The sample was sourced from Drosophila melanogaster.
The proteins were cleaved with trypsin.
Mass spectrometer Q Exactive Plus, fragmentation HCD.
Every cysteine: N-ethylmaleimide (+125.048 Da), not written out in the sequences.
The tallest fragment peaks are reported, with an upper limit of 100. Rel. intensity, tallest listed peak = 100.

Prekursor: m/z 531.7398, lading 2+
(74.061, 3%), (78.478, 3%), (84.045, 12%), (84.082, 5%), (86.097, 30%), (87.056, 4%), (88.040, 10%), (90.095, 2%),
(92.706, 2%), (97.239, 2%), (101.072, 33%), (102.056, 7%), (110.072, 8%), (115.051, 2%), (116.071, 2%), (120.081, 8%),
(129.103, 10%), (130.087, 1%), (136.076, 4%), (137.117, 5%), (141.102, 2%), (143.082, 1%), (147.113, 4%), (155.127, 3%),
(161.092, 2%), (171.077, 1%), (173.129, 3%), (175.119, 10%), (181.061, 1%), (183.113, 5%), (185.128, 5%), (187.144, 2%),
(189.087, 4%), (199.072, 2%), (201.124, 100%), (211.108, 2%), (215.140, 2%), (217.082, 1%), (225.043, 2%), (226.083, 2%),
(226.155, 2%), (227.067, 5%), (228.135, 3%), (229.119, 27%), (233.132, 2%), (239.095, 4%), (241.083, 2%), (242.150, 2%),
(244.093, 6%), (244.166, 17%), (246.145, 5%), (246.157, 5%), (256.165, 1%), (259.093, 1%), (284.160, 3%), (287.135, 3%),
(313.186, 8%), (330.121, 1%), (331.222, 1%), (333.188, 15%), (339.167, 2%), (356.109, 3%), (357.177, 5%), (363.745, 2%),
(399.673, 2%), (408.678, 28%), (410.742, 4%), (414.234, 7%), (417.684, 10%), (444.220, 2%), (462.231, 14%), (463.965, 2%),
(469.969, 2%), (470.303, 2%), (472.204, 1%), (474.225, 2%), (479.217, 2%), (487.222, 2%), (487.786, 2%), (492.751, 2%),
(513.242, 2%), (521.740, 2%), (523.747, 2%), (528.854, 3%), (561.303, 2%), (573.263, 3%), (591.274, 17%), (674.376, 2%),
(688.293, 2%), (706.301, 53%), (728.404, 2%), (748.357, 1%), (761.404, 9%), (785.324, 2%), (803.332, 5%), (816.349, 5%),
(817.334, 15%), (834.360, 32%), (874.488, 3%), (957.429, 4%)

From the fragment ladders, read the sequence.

For precursor m/z 531.7398 and charge 2+: neutral mass 1061.465 Da.

The y ions, taken from the C-terminus, build up from water plus a proton (19.018):
y1 175.119: +156.101 = R
y2 246.157: +71.038 = A
y3 333.188: +87.031 = S
y4 462.231: +129.043 = E
y5 591.274: +129.043 = E
y6 706.301: +115.027 = D
y7 834.360: +128.059 = Q
Subtracting the last y ion from MH+: 228.11 = a mass that would fit D + L/I, or E + V, or M + P

b series, N-terminal residue first, counted from a proton (1.007):
b2 229.119: +228.112 = a mass that would fit D + L/I, or E + V, or M + P
b3 357.177: +128.058 = Q
b4 472.204: +115.027 = D

The steps fix <228.112>QDEESAR, where a mass stands for residues that they leave open.

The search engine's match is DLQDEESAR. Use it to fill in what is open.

The gap of 228.112 is DL, calculated 228.111.
The whole peptide comes to 1061.463 Da, against 1061.465 measured.

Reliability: almost certain, 99%
Labelled peaks: 84.045 -> imm E-18; 86.097 -> imm L/I; 88.040 -> a1; 101.072 -> imm Q; 102.056 -> imm E; 175.119 -> y1; 189.087 -> internal ES-28; 199.072 -> internal ES-18; 201.124 -> a2; 211.108 -> b2-18; 217.082 -> internal ES; 229.119 -> b2; 241.083 -> internal EE-18; 242.150 -> internal LQ; 244.093 -> internal QD; 246.157 -> y2; 259.093 -> internal EE; 287.135 -> y5-18^2; 333.188 -> y3; 339.167 -> b3-18; 357.177 -> b3; 408.678 -> y7-18^2; 417.684 -> y7^2; 444.220 -> y4-18; 462.231 -> y4; 472.204 -> b4; 474.225 -> y8^2; 573.263 -> y5-18; 591.274 -> y5; 688.293 -> y6-18; 706.301 -> y6; 816.349 -> y7-18; 834.360 -> y7